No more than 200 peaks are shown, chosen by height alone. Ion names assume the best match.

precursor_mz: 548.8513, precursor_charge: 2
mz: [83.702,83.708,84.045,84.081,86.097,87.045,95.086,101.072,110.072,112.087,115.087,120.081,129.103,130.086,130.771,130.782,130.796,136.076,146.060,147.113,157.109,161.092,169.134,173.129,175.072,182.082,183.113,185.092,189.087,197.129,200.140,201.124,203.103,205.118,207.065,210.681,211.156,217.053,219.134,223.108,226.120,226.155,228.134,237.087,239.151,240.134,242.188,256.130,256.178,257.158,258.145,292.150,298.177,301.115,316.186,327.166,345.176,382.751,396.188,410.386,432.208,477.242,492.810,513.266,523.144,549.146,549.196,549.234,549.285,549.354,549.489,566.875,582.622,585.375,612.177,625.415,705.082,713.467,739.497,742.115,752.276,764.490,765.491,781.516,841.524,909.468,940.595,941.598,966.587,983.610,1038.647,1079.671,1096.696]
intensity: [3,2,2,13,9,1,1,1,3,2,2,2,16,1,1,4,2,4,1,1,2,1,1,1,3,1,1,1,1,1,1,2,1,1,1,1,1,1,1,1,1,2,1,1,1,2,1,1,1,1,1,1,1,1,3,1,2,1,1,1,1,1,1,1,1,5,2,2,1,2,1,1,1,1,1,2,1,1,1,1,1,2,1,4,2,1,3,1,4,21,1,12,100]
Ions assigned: 84.045 (imm(Q-NH3)); 84.081 (imm(K-NH3)); 86.097 (imm(L/I)); 101.072 (imm(Q)); 112.087 (imm(R-NH3)); 201.124 (y2-H2O); 219.134 (y2); 228.134 (y4-NH3^2); 239.151 (b2-NH3); 256.178 (b2); 298.177 (y3-H2O); 316.186 (y3); 382.751 (b6-NH3^2); 585.375 (y5); 625.415 (b5); 713.467 (y6); 764.490 (b6-NH3); 765.491 (b6-NH3+i); 781.516 (b6); 841.524 (y7); 940.595 (y8); 941.598 (y8+i); 1096.696 (parent)
Match: RVQKIRPSI
Confidence: high, 90%
Modified residues: none
Chemical formula: C48H89N17O12
Calculated monoisotopic mass: 1095.6877 Da
Mass error: +0.4 ppm
Bonds covered: 7 of 8
Source protein: Thioredoxin-interacting protein (TXNIP, Q9H3M7)
Protein positions: 256-264
Organism: Homo sapiens
Observed mass: 1095.688 Da

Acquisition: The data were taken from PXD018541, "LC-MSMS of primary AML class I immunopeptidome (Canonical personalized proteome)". The sample derives from Homo sapiens. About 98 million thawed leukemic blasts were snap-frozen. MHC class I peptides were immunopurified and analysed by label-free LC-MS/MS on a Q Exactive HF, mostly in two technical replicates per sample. Sample conditions: material: leukemic blasts; clinical group: acute myeloid leukemia; extract: MHC class I peptides. Proteolytic digestion was not part of the sample preparation. Tandem mass spectra were obtained on Q Exactive HF.